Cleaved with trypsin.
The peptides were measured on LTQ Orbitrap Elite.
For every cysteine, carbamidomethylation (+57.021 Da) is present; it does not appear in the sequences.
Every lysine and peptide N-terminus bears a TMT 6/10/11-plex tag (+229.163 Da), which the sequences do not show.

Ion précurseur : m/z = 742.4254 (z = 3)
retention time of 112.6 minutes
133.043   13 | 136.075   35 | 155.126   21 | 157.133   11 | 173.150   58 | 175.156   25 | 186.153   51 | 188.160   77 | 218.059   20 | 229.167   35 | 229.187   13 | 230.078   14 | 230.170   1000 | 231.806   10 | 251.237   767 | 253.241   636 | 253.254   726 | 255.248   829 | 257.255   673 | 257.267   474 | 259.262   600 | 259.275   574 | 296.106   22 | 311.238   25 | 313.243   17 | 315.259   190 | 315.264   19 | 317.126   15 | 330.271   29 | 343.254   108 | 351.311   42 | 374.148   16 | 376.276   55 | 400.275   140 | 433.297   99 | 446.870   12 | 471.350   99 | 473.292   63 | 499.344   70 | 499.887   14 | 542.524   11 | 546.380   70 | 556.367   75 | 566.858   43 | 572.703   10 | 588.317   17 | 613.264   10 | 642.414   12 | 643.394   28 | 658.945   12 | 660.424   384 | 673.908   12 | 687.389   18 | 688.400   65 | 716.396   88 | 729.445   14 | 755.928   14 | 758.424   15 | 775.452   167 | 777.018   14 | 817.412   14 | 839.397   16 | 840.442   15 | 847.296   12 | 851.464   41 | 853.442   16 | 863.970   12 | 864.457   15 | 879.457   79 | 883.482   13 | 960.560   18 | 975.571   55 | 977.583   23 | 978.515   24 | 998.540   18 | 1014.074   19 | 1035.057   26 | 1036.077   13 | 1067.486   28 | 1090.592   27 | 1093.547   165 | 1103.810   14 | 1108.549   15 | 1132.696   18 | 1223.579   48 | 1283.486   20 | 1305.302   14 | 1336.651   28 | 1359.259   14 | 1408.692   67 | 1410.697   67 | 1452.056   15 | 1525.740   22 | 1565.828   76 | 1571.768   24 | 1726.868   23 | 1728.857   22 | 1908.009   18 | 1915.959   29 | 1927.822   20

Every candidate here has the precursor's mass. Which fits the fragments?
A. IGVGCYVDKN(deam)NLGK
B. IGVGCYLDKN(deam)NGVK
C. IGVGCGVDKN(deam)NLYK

Answer: A

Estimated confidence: high
Explained peaks:
imm. C(cam)	133.043
imm. Y	136.075
whole tag	230.170
a1	315.259
internal-VGC	317.126
b1	343.254
internal-GVGC	374.148
y1	376.276
b2	400.275
y2	433.297
a3	471.350
b3	499.344
y3	546.380
b4	556.367
y6^2+	566.858
internal-DKN(deam)	588.317
y4-H2O	642.414
y4-NH3	643.394
y4	660.424
y8^2+	673.908
internal-VDKN(deam)	687.389
a5	688.400
b5	716.396
y5-NH3	758.424
y5	775.452
b11^2+	840.442
a6	851.464
y11^2+	863.970
b6	879.457
b8	1093.547
y6	1132.696
b10	1565.828